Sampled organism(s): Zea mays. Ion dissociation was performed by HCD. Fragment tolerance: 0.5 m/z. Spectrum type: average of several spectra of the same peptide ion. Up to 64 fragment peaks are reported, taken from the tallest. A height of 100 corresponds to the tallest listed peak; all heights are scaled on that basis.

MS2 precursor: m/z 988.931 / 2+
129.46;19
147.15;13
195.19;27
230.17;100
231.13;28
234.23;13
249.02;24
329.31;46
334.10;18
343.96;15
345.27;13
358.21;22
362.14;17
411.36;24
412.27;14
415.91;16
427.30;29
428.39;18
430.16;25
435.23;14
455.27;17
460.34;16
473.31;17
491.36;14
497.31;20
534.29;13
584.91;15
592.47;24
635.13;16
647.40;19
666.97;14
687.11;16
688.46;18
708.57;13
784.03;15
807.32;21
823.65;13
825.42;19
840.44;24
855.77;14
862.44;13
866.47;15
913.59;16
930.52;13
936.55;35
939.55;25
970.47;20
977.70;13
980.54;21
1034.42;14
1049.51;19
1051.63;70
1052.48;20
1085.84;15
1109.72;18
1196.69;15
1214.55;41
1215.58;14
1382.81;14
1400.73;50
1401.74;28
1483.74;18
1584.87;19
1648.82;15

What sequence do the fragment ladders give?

The precursor is at m/z 988.931, its charge is 2+, and its neutral mass is 1975.847 Da.

y ions: C-terminus first, starting mass water plus a proton (19.018):
y1 147.15: +128.13 = K/Q
y2 234.23: +87.08 = S
y3 362.14: +127.91 = K/Q
y4 491.36: +129.22 = E
y5 592.47: +101.11 = T
y ion 936.55: +344.08 = a gap, left open
y ion 1051.63: +115.08 = D
y ion 1214.55: +162.92 = Y
y ion 1400.73: +186.18 = W
y ion 1648.82: +248.09 = possibly F + T, or M(+15.99) + T (order not shown)
From the last y ion up to MH+: 328.03 = a gap, left open

The b-ion series, read from the N-terminus, with a start of 1.007 (one proton):
b2 230.17: +229.16 = possibly D + N, or K/Q + T (order not shown)
b3 329.31: +99.14 = V
b4 430.16: +100.85 = T

Across the two ladders, b 430.16 to the complement of y 1400.73: 146.97 = a gap consistent with F, or M(+15.99)

Together the steps give <gap 229.16>VT<gap 146.97>WYD<gap 344.08>TE(K/Q)S(K/Q), with each open stretch written as its mass.

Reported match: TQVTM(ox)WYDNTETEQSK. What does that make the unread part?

TQ weighs 229.106, for the gap of 229.16.
M(ox) weighs 147.035, for the gap of 146.97.
NTE weighs 344.133, for the gap of 344.08.
Peptide mass: 1975.847 Da (calculated).

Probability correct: 98%
Explained peaks: {"y1": 147.15, "y2": 234.23, "y3": 362.14, "y4": 491.36, "y5": 592.47, "y8": 936.55, "y9": 1051.63, "y10": 1214.55, "y11": 1400.73, "y13": 1648.82, "b2": 230.17, "b3": 329.31, "b4": 430.16, "y3-17": 345.27, "y4-18": 473.31, "y10-18": 1196.69, "y9 isotope": 1052.48, "y10 isotope": 1215.58, "y11 isotope": 1401.74}